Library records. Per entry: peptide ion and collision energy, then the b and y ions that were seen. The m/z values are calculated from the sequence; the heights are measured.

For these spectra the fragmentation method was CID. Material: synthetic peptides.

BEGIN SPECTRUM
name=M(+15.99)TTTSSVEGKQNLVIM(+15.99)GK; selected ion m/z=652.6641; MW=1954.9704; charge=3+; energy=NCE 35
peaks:
204.134  1 y2+
249.090  6 b2+
282.165  1 y5++
350.138  1 b3+
351.170  2 y3+
395.728  1 y7++
451.186  1 b4+
459.758  1 y8++
464.254  8 y4+
519.742  1 b10++
538.218  2 b5+
552.316  11 y10++
563.322  12 y5+
583.772  2 b11++
616.837  10 y11++
625.250  31 b6+
640.793  100 b12++
666.371  4 y12++
676.406  2 y6+
697.335  3 b13++
709.887  6 y13++
724.318  1 b7+
746.869  2 b14++
753.403  10 y14++
790.449  3 y7+
803.927  19 y15++
853.361  2 b8+
854.451  34 y16++
876.929  1 b16++
904.975  6 y17++
905.440  6 b17++
910.382  13 b9+
918.508  2 y8+
1038.477  1 b10+
1046.603  1 y9+
1103.624  1 y10+
1166.536  1 b11+
1232.667  1 y11+
1280.579  1 b12+
END SPECTRUM

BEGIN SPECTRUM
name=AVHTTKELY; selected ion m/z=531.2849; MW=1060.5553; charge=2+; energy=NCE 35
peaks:
171.113  1 b2+
182.081  7 y1+
205.113  1 b4++
295.165  5 y2+
308.172  12 b3+
319.685  2 b6++
327.179  1 y5++
377.703  1 y6++
384.206  2 b7++
409.219  7 b4+
424.208  2 y3+
440.748  38 b8++
446.232  100 y7++
495.766  4 y8++
510.267  4 b5+
552.303  3 y4+
638.362  3 b6+
653.350  8 y5+
754.398  22 y6+
767.405  5 b7+
880.489  14 b8+
891.457  5 y7+
990.525  1 y8+
END SPECTRUM

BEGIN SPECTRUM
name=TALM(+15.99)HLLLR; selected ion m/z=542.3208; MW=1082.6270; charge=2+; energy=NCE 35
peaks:
173.092  8 b2+
175.119  9 y1+
286.176  12 b3+
288.203  15 y2+
326.219  14 y5++
342.181  1 b6++
399.736  24 y6++
401.287  36 y3+
433.212  10 b4+
455.265  1 b8++
456.278  100 y7++
491.797  27 y8++
514.371  38 y4+
570.270  9 b5+
651.430  77 y5+
683.354  18 b6+
796.439  13 b7+
798.465  32 y6+
909.523  14 b8+
911.549  18 y7+
982.587  1 y8+
END SPECTRUM

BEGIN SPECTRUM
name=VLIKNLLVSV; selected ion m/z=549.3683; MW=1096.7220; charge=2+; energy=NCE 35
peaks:
205.118  45 y2+
213.160  7 b2+
304.187  13 y3+
326.244  3 b3+
341.237  1 b6++
386.750  1 y7++
397.779  4 b7++
417.271  10 y4+
443.292  2 y8++
447.313  19 b8++
454.339  2 b4+
490.829  38 b9++
530.355  1 y5+
568.382  2 b5+
644.398  2 y6+
681.466  14 b6+
772.493  6 y7+
794.550  27 b7+
885.577  15 y8+
893.618  100 b8+
980.650  5 b9+
998.661  1 y9+
END SPECTRUM

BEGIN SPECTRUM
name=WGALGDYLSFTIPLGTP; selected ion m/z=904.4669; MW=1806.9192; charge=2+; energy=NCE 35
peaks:
274.140  2 y3+
315.145  6 b3+
387.224  3 y4+
428.229  7 b4+
484.277  89 y5+
485.251  18 b5+
597.361  12 y6+
600.278  18 b6+
698.408  10 y7+
763.341  27 b7+
876.425  47 b8+
932.509  10 y9+
963.457  16 b9+
1045.593  7 y10+
1110.526  19 b10+
1208.656  9 y11+
1211.573  13 b11+
1323.683  5 y12+
1324.657  100 b12+
1380.705  6 y13+
1421.710  4 b13+
1493.789  3 y14+
1534.794  13 b14+
1564.826  4 y15+
1591.816  6 b15+
1692.863  7 b16+
END SPECTRUM

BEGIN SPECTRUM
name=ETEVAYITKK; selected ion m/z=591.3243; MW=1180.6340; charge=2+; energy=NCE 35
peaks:
231.098  5 b2+
275.208  4 y2+
326.705  2 y5++
360.140  15 b3+
362.224  1 y6++
376.255  18 y3+
411.758  19 y7++
459.209  7 b4+
476.279  22 y8++
489.340  26 y4+
518.271  1 b9++
526.803  28 y9++
530.246  4 b5+
652.403  59 y5+
693.309  6 b6+
723.440  100 y6+
806.393  7 b7+
822.508  45 y7+
907.441  3 b8+
951.551  31 y8+
1035.536  7 b9+
1052.599  2 y9+
END SPECTRUM

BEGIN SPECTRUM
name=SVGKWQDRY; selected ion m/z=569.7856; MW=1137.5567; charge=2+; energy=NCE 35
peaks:
182.081  20 y1+
187.108  7 b2+
244.129  2 b3+
291.138  1 y4++
338.182  21 y2+
343.685  1 b6++
372.224  5 b4+
384.177  12 y5++
401.198  1 b7++
448.225  11 y6++
453.209  8 y3+
476.735  100 y7++
479.249  42 b8++
526.270  9 y8++
558.303  8 b5+
581.268  15 y4+
686.362  3 b6+
767.347  71 y5+
801.389  15 b7+
895.442  3 y6+
952.464  27 y7+
957.490  23 b8+
1051.532  1 y8+
END SPECTRUM

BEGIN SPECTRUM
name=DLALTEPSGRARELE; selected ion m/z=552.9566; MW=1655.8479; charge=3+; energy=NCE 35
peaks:
229.118  35 b2+
261.145  4 y2+
273.648  1 y4++
300.155  38 b3+
309.166  1 y5++
387.217  1 y6++
390.187  1 y3+
413.239  16 b4+
415.728  38 y7++
459.244  1 y8++
507.770  17 y9++
514.287  87 b5+
520.772  4 b10++
546.288  3 y4+
556.291  1 b11++
572.291  9 y10++
617.325  1 y5+
622.815  62 y11++
643.330  2 b6+
679.357  52 y12++
698.863  7 b13++
714.876  100 y13++
740.383  1 b7+
755.405  17 b14++
771.418  1 y14++
773.426  1 y6+
827.415  2 b8+
830.448  10 y7+
884.436  1 b9+
917.480  1 y8+
1040.537  1 b10+
1111.574  1 b11+
1143.575  1 y10+
1244.623  1 y11+
1267.675  1 b12+
END SPECTRUM

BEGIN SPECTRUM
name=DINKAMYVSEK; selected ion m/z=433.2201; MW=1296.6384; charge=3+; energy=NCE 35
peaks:
147.113  1 y1+
182.097  1 y3++
229.118  13 b2+
231.632  4 y4++
236.132  1 b4++
271.650  1 b5++
276.155  2 y2+
313.163  17 y5++
337.171  11 b6++
343.161  1 b3+
363.187  18 y3+
378.683  5 y6++
414.202  67 y7++
418.702  17 b7++
462.256  25 y4+
468.236  6 b8++
471.256  3 b4+
478.250  3 y8++
535.271  100 y9++
542.293  8 b5+
576.274  3 b10++
591.813  18 y10++
625.319  18 y5+
673.334  14 b6+
756.360  3 y6+
827.397  1 y7+
836.397  8 b7+
935.466  1 b8+
END SPECTRUM

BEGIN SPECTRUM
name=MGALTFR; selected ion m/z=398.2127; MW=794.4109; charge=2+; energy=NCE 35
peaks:
175.119  3 y1+
189.069  23 b2+
260.106  42 b3+
268.663  1 y4++
304.182  2 y5++
322.187  13 y2+
332.692  1 y6++
373.190  23 b4+
423.235  64 y3+
474.238  5 b5+
536.319  66 y4+
607.356  44 y5+
621.307  2 b6+
664.378  100 y6+
END SPECTRUM

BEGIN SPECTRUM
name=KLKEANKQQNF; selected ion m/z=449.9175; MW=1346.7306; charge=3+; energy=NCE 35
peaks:
166.086  27 y1+
242.186  3 b2+
250.166  1 b4++
280.129  9 y2+
285.684  1 b5++
332.674  1 y5++
342.706  2 b6++
370.281  2 b3+
389.696  42 y6++
406.753  6 b7++
408.188  2 y3+
425.214  2 y7++
470.782  7 b8++
499.324  1 b4+
534.812  22 b9++
536.246  4 y4+
553.783  11 y9++
570.361  4 b5+
591.833  100 b10++
610.325  40 y10++
664.341  4 y5+
684.404  2 b6+
778.384  2 y6+
812.499  1 b7+
849.421  1 y7+
940.557  1 b8+
978.464  1 y8+
END SPECTRUM

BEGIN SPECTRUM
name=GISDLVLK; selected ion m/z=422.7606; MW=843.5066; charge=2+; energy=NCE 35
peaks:
147.113  2 y1+
171.113  19 b2+
258.145  2 b3+
260.197  3 y2+
294.192  1 y5++
337.708  1 y6++
359.265  1 y3+
373.172  1 b4+
394.250  1 y7++
472.349  1 y4+
486.256  1 b5+
585.324  2 b6+
587.376  4 y5+
674.408  100 y6+
698.408  5 b7+
END SPECTRUM